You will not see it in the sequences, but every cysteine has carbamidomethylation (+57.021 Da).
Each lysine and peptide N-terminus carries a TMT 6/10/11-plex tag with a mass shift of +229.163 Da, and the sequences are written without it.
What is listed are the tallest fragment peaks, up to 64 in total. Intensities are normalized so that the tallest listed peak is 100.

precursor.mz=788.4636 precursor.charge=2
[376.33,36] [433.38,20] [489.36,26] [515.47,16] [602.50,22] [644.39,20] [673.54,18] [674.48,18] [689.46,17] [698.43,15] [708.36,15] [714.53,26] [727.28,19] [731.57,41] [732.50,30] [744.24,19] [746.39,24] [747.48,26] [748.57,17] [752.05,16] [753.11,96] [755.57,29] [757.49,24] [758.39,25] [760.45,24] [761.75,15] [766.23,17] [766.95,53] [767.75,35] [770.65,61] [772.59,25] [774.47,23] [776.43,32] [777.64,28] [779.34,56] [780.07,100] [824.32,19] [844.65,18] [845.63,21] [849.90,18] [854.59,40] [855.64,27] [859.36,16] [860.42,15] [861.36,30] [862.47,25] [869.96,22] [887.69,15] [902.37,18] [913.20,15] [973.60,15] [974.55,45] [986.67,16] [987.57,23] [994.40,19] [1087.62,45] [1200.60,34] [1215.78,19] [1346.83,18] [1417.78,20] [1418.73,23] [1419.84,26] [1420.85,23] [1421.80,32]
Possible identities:
1. MQNEIEILK: 0.99
Modifications: only the fixed ones
Monoisotopic mass: 1574.9108 Da
Precursor mass error: +1.2 ppm
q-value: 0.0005
Precursor neutral mass: 1574.913 Da
Order not shown by the fragments: Q2-N3
Fragment annotation:
  376.33 y1+
  489.36 b2+ or y2+
  602.50 y3+
  731.57 y4+
  779.34 precursor-H2O++
  844.65 y5+
  845.63 b5+
  973.60 y6+
  974.55 b6+
  1087.62 y7+ or b7+
  1200.60 b8+
  1215.78 y8+

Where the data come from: The sample was obtained from Homo sapiens. The enzyme used for digestion was trypsin. Note that the data were acquired on Orbitrap Fusion Lumos with CID fragmentation. Fragment tolerance: 0.5 m/z.